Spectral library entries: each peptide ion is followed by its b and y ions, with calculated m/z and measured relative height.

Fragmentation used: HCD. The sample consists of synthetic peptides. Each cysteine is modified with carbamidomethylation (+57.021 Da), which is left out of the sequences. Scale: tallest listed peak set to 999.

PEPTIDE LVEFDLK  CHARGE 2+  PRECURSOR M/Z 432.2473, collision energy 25
147.11 28 y1
213.16 277 b2
260.20 169 y2
342.20 26 b3
375.22 29 y3
375.71 19 y6²⁺
489.27 3 b4
522.29 100 y4
604.30 23 b5
651.33 999 y5
750.40 273 y6

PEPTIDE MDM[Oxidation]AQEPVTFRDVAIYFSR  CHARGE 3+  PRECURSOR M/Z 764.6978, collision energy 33
175.12 88 y1
247.07 133 b2
394.11 202 b3
409.22 33 y3
465.15 55 b4
572.28 54 y4
593.21 26 b5
637.34 50 y10²⁺
685.37 30 y5
687.86 99 y11²⁺
722.25 18 b6
756.40 90 y6
785.92 999 y13²⁺
850.44 503 y14²⁺
855.47 89 y7
914.47 519 y15²⁺
949.99 598 y16²⁺
970.50 55 y8
1023.51 67 y17²⁺
1081.02 54 y18²⁺

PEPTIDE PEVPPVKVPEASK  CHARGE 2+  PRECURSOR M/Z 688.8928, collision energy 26
147.11 109 y1
227.10 592 b2
234.14 42 y2
305.18 90 y3
326.17 579 b3
477.78 103 y9²⁺
526.31 999 y10²⁺
531.28 141 y5
575.85 245 y11²⁺
630.35 42 y6
954.56 175 y9
1051.61 788 y10

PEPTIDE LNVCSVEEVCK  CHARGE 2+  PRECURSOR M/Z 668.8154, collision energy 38
147.11 80 y1
228.13 999 b2
307.14 658 y2
327.20 151 b3
406.21 252 y3
505.72 14 y8²⁺
535.25 164 y4
664.30 206 y5
763.37 103 y6
850.40 219 y7
1010.43 196 y8
1109.50 67 y9
1223.54 15 y10

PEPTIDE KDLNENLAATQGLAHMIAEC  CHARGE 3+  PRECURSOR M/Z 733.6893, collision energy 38
179.05 999 y1
244.13 47 b2
308.09 48 y2
357.21 41 b3
357.67 22 b6²⁺
379.13 49 y3
414.22 22 b7²⁺
449.74 12 b8²⁺
471.26 31 b4
485.25 8 b9²⁺
535.78 7 b10²⁺
565.26 13 y10²⁺
600.30 57 b5
628.32 59 b12²⁺
684.86 6 b13²⁺
714.34 117 b6
760.31 19 y6
788.91 58 b15²⁺
827.43 88 b7
831.35 6 y7
854.43 25 b16²⁺
898.46 74 b8
910.97 6 b17²⁺
969.50 51 b9
1001.45 14 y9
1070.55 16 b10
1198.61 9 b11
1255.63 28 b12
1368.71 19 b13
1439.75 69 b14

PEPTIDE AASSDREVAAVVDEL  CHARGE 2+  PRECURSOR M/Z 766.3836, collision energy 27
132.10 49 y1
143.08 38 b2
230.11 14 b3
261.14 187 y2
317.15 4 b4
359.16 13 b7²⁺
376.17 249 y3
408.70 30 b8²⁺
432.17 8 b5
444.21 198 b9²⁺
475.24 212 y4
479.73 549 b10²⁺
529.27 425 b11²⁺
574.31 72 y5
578.80 86 b12²⁺
588.27 17 b6
636.31 81 b13²⁺
645.35 24 y6
700.84 22 b14²⁺
716.38 20 y7
717.32 40 b7
816.38 229 b8
887.42 283 b9
958.46 817 b10
1057.53 999 b11
1100.59 5 y10
1156.60 520 b12
1215.62 5 y11
1271.62 252 b13
1302.65 11 y12
1389.69 9 y13
1400.67 40 b14

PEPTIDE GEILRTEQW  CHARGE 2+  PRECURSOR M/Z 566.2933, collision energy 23
187.07 381 b2
205.10 965 y1
300.16 391 b3
333.16 248 y2
400.22 32 b7²⁺
413.24 85 b4
462.20 24 y3
464.25 297 b8²⁺
473.26 317 y7²⁺
537.78 9 y8²⁺
563.25 76 y4
569.34 230 b5
670.39 77 b6
719.35 293 y5
799.43 395 b7
832.43 414 y6
927.49 999 b8
945.52 234 y7

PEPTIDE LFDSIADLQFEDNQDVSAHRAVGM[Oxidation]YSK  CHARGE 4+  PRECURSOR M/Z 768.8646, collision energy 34
147.11 275 y1
199.11 48 y3²⁺
234.14 389 y2
261.16 999 b2
376.19 783 b3
397.21 270 y3
463.22 561 b4
532.77 148 y9²⁺
544.24 115 y4
568.29 148 y10²⁺
576.30 235 b5
601.27 434 y5
611.80 490 y11²⁺
647.34 151 b6
661.34 545 y12²⁺
690.65 57 y18³⁺
700.33 154 y6
718.85 622 y13²⁺
762.37 608 b7
771.37 130 y7
782.88 235 y14²⁺
839.90 542 y15²⁺
875.45 578 b8
897.42 678 y16²⁺
927.47 121 y8
961.94 741 y17²⁺
1035.47 981 y18²⁺
1064.53 115 y9
1099.50 225 y19²⁺
1135.57 119 y10
1156.04 139 y20²⁺
1213.56 148 y21²⁺
1222.60 226 y11
1249.07 173 y22²⁺
1321.67 128 y12
1436.70 111 y13

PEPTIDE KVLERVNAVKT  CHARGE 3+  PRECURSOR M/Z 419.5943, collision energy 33
120.07 999 y1
228.17 242 b2
248.16 682 y2
313.70 16 b5²⁺
341.25 17 b3
347.23 36 y3
394.24 28 y7²⁺
418.27 26 y4
420.26 170 b7²⁺
455.78 427 b8²⁺
458.76 70 y8²⁺
470.30 37 b4
505.31 151 b9²⁺
515.31 506 y9²⁺
532.31 18 y5
564.84 338 y10²⁺
569.36 59 b10²⁺
626.40 40 b5
725.47 22 b6
787.48 19 y7
839.51 61 b7
910.55 519 b8
916.52 28 y8
1009.62 264 b9
1029.61 27 y9

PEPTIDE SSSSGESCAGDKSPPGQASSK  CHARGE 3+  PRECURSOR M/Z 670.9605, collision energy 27
175.07 341 b2
386.20 276 y8²⁺
579.79 70 y12²⁺
674.35 184 y7
695.33 78 y14²⁺
738.84 310 y15²⁺
771.40 213 y8
803.36 107 y16²⁺
831.87 761 y17²⁺
875.39 596 y18²⁺
918.91 999 y19²⁺
962.42 88 y20²⁺
1240.47 96 b13

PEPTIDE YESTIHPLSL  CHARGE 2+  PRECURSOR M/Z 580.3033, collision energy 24
110.07 6 H immonium
132.10 37 y1
219.13 104 y2
293.11 575 b2
380.15 53 b3
429.27 123 y4
434.25 8 y8²⁺
471.24 23 b8²⁺
481.19 7 b4
498.77 7 y9²⁺
514.76 49 b9²⁺
566.33 78 y5
594.28 12 b5
679.41 51 y6
731.34 84 b6
780.46 90 y7
828.39 6 b7
867.49 999 y8
941.47 89 b8
996.54 157 y9
1028.50 42 b9

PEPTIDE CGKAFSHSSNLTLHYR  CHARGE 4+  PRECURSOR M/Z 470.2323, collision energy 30
175.12 261 y1
218.06 82 b2
238.12 424 y3²⁺
294.67 170 y4²⁺
338.18 539 y2
345.19 43 y5²⁺
394.68 153 b7²⁺
401.73 28 y6²⁺
409.88 152 y10³⁺
417.19 37 b4
438.20 39 b8²⁺
458.75 31 y7²⁺
475.24 999 y3
481.71 47 b9²⁺
502.27 101 y8²⁺
538.73 756 b10²⁺
545.79 326 y9²⁺
554.29 47 y14³⁺
564.26 80 b5
573.30 90 y15³⁺
588.33 758 y4
595.27 386 b11²⁺
614.32 135 y10²⁺
645.80 145 b12²⁺
651.29 132 b6
689.37 605 y5
731.37 32 y12²⁺
766.88 48 y13²⁺
802.46 87 y6
916.50 39 y7

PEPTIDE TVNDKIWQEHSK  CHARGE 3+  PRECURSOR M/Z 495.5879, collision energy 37
147.11 186 y1
201.12 241 b2
234.14 333 y2
371.20 349 y3
464.24 34 y7²⁺
500.25 241 y4
528.29 150 y8²⁺
585.80 71 y9²⁺
628.30 194 y5
642.82 146 y10²⁺
814.38 999 y6
927.47 534 y7
1055.56 32 y8
1114.55 22 b9

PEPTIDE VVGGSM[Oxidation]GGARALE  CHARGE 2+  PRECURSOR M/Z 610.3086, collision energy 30
148.06 125 y1
199.14 623 b2
256.17 115 b3
261.14 75 y2
313.19 39 b4
332.18 21 y3
337.19 6 y7²⁺
400.22 22 b5
410.70 112 y8²⁺
444.72 22 b10²⁺
454.22 98 y9²⁺
480.24 130 b11²⁺
482.73 46 y10²⁺
488.28 69 y4
511.24 320 y11²⁺
536.78 63 b12²⁺
547.25 22 b6
559.32 50 y5
560.77 355 y12²⁺
604.28 5 b7
616.34 108 y6
661.30 3 b8
673.36 430 y7
732.33 6 b9
820.40 134 y8
888.44 21 b10
907.43 94 y9
959.47 39 b11
964.45 111 y10
1021.47 999 y11
1072.56 13 b12
1120.54 52 y12